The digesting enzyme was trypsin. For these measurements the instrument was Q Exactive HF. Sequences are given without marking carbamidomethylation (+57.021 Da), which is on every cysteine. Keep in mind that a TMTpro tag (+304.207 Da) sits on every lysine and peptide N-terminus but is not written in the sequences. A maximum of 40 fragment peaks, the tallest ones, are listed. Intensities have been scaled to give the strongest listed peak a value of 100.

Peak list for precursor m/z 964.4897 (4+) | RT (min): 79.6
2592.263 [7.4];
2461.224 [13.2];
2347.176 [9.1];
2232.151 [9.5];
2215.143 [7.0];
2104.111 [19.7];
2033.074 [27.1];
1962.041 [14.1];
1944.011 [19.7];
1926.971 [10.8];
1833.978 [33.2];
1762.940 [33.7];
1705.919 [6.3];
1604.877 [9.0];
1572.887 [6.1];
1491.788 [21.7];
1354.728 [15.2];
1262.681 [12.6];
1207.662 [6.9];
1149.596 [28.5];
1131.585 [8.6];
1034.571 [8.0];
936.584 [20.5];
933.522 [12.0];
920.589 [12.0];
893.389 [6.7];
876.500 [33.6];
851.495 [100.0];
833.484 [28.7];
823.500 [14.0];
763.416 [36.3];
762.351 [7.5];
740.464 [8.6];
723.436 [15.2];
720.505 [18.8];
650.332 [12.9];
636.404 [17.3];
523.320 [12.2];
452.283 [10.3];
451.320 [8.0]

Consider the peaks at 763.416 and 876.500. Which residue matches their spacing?
The step is 113.084; leucine or isoleucine (L/I) has residue mass 113.084 and matches it.

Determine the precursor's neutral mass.
Computed: 3853.930 Da. Method: (m/z − 1.00728) × 4.

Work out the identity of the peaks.
* 451.320 = y1+ +K
* 720.505 = y3+ +LR
* 1207.662 = y7+
* 1354.728 = y8+ +F
* 1491.788 = y9+ +H
* 1604.877 = y10+ +L
* 1705.919 = y11+ +T
* 1762.940 = y12+ +G
* 1833.978 = y13+ +A
* 1962.041 = y14+ +Q
* 2033.074 = y15+ +A
* 2104.111 = y16+ +A
* 650.332 = b3+ +ESE
* 763.416 = b4+ +L
* 876.500 = b5+ +L
* 933.522 = b6+ +G
* 1034.571 = b7+ +T
* 1149.596 = b8+ +D
* 1262.681 = b9+ +L
* 1944.011 = y14-H2O+
* 2215.143 = y17-H2O+
* 1131.585 = b8-H2O+

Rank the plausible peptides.
ESELLGTDLMNDEAAQAGTLHFNEEDLRK, probability 0.99

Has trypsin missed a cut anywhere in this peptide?
1 found, after R28.

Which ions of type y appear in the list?
y1, y3, y7, y8, y9, y10, y11, y12, y13, y14, y15 and y16.

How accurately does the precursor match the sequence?
Error in ppm: +0.2 (calculated m/z 964.4895).

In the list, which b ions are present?
b3, b4, b5, b6, b7, b8 and b9.